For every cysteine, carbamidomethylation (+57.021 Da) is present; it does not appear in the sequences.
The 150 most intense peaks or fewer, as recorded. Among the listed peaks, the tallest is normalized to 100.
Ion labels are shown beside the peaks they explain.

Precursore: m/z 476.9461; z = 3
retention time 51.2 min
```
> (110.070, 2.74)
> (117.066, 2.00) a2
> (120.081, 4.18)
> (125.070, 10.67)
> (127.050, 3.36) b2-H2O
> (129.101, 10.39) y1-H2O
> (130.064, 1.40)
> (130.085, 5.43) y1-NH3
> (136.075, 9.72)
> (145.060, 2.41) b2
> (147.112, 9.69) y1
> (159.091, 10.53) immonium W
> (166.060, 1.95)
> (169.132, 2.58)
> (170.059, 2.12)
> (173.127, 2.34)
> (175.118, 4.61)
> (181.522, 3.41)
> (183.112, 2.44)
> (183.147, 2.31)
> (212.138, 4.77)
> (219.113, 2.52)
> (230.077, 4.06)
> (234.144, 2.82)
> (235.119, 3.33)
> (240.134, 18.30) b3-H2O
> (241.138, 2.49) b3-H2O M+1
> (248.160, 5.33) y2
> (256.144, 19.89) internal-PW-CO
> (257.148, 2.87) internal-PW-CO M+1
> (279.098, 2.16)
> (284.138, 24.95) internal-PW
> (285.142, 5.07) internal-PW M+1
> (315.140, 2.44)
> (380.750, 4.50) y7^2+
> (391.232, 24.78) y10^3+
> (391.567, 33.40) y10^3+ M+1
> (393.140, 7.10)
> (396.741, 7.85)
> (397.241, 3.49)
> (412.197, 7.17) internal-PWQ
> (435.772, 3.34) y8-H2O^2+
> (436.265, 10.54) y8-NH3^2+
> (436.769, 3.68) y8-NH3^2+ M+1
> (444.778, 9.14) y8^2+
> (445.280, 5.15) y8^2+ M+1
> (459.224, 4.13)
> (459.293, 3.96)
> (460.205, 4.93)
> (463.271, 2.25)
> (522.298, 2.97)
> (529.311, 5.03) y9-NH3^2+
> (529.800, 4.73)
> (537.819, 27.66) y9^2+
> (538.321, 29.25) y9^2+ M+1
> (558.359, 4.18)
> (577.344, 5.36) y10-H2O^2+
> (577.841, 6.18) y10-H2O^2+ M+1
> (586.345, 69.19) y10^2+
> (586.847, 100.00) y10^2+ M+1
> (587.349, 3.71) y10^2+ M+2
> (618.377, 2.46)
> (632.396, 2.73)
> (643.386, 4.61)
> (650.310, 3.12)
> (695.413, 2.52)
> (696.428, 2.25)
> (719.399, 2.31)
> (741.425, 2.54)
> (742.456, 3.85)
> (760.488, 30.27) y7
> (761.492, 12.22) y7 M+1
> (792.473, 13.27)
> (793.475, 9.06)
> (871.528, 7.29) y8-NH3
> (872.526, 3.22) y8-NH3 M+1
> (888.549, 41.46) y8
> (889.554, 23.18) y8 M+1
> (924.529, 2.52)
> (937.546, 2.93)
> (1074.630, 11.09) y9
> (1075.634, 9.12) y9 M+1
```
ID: GSLPWQGLK[Trimethyl]ATTK [highly likely]
Modified residues: trimethylation on K9
Formula: C66H109N17O18
Cleavages seen: 7 of 12
Source protein: Casein kinase I (Q6QNM1)
Organism: Toxoplasma gondii
Neutral mass: 1427.816 Da
Stretches of unproven order: G1-S2, G7-T11

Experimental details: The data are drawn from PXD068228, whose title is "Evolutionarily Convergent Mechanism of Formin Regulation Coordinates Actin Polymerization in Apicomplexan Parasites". The sample derives from Toxoplasma gondii ME49. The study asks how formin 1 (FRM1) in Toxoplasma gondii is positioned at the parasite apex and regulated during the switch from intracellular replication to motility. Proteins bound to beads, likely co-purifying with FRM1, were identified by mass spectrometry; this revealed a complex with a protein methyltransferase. The sample: strain: ME49; extract: in-gel tryptic digest. Enzyme: trypsin. Note that the instrument was Orbitrap Eclipse.